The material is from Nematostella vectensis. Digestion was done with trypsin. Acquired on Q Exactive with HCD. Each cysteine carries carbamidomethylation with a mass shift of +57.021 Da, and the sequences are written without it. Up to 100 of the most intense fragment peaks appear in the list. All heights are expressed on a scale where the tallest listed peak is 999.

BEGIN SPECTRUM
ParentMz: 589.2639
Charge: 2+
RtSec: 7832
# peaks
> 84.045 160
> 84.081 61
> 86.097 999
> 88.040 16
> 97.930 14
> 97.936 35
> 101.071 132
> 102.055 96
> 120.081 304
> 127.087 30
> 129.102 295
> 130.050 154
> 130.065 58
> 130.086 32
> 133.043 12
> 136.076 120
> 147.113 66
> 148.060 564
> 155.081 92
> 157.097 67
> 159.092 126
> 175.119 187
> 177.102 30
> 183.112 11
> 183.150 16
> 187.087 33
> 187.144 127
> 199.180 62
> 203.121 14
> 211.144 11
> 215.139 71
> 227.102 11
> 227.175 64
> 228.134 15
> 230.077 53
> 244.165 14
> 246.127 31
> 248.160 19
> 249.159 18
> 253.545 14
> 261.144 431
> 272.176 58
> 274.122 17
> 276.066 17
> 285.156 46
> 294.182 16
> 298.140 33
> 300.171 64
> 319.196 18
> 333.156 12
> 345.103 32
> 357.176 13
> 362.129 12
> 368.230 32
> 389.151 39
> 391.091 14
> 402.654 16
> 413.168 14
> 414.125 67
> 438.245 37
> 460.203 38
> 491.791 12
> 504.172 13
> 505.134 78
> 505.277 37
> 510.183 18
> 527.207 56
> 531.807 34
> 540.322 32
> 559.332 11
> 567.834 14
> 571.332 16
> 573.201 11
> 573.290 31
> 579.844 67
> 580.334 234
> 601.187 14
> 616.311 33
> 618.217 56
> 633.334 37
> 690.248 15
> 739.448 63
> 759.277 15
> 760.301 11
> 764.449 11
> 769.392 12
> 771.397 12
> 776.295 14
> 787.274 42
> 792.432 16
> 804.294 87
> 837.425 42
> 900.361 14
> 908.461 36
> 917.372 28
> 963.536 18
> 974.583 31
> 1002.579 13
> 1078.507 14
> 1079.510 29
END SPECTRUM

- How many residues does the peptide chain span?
  It contains 9 residues.

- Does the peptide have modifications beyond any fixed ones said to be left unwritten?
  None.

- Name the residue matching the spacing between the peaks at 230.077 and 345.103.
  The two peaks differ by 115.026; this matches aspartate (D), residue mass 115.027.

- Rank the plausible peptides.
  NDDCIWILE (0.99)

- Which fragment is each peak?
  84.05 -> E-H2O immonium; 86.10 -> L/I immonium; 88.04 -> D immonium; 102.06 -> E immonium; 130.05 -> y1-H2O; 133.04 -> C(cam) immonium; 148.06 -> y1; 159.09 -> W immonium; 199.18 -> IL-CO internal; 227.18 -> IL internal; 230.08 -> b2; 246.13 -> CI-CO internal; 261.14 -> y2; 272.18 -> IW-CO internal; 274.12 -> CI internal; 276.07 -> DC internal; 300.17 -> IW internal; 345.10 -> b3; 389.15 -> DCI internal; 391.09 -> DDC internal; 460.20 -> CIW internal; 504.17 -> DDCI internal; 505.13 -> b4; 601.19 -> b5-NH3; 618.22 -> b5; 787.27 -> b6-NH3; 804.29 -> b6; 900.36 -> b7-NH3; 917.37 -> b7